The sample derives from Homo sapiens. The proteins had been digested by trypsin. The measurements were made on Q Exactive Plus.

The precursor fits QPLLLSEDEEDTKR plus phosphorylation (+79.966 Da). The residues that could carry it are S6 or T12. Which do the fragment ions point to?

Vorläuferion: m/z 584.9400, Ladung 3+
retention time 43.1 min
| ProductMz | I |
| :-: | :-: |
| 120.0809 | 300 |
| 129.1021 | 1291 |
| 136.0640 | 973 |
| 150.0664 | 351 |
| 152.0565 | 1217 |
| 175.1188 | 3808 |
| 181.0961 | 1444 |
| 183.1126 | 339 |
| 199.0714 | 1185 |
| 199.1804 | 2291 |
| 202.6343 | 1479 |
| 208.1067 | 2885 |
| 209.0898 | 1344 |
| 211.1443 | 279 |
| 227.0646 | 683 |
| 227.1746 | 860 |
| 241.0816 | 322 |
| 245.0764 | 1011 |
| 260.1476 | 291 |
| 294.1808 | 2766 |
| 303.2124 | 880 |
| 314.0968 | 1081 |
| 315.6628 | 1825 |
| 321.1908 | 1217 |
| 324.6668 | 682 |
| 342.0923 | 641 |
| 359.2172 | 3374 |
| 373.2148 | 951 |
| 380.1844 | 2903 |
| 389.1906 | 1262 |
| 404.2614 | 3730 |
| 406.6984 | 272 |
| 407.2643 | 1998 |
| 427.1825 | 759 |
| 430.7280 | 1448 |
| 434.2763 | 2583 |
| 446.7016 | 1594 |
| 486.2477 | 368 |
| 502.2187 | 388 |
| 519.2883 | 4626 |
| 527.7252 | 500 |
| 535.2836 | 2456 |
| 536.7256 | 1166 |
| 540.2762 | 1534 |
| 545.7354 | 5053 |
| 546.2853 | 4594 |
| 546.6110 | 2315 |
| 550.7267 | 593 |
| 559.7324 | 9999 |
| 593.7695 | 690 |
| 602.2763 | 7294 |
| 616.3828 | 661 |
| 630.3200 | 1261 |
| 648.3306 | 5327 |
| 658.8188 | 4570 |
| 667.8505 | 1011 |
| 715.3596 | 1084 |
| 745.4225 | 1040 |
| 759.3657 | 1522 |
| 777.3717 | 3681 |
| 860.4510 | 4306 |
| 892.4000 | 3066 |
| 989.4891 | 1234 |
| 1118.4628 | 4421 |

The site of modification is S6; the peptide is QPLLLS[Phospho]EDEEDTKR. With the modification on S6 there is a fit to y3 at 404.2614, y4 at 519.2883 and y5 at 648.3306; with it on T12 there is not.

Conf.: 99%
Fragment assignments:
| m/z | ion |
|---|---|
| 175.1188 | y1 |
| 303.2124 | y2 |
| 404.2614 | y3 |
| 202.6343 | y3(2+) |
| 519.2883 | y4 |
| 260.1476 | y4(2+) |
| 648.3306 | y5 |
| 324.6668 | y5(2+) |
| 777.3717 | y6 |
| 389.1906 | y6(2+) |
| 892.4000 | y7 |
| 446.7016 | y7(2+) |
| 630.3200 | y5-18 |
| 315.6628 | y5-18(2+) |
| 759.3657 | y6-18 |
| 380.1844 | y6-18(2+) |
| 502.2187 | y8-18(2+) |
| 545.7354 | y9-98(2+) |
| 602.2763 | y10-98(2+) |
| 658.8188 | y11-98(2+) |
| 715.3596 | y12-98(2+) |
| 208.1067 | b2-18 |
| 209.0898 | b2-17 |
| 321.1908 | b3-18 |
| 434.2763 | b4-18 |
| 199.1804 | internal LL-28 |
| 211.1443 | internal PL |
| 227.0646 | internal ED-18 |
| 227.1746 | internal LL |
| 245.0764 | internal ED |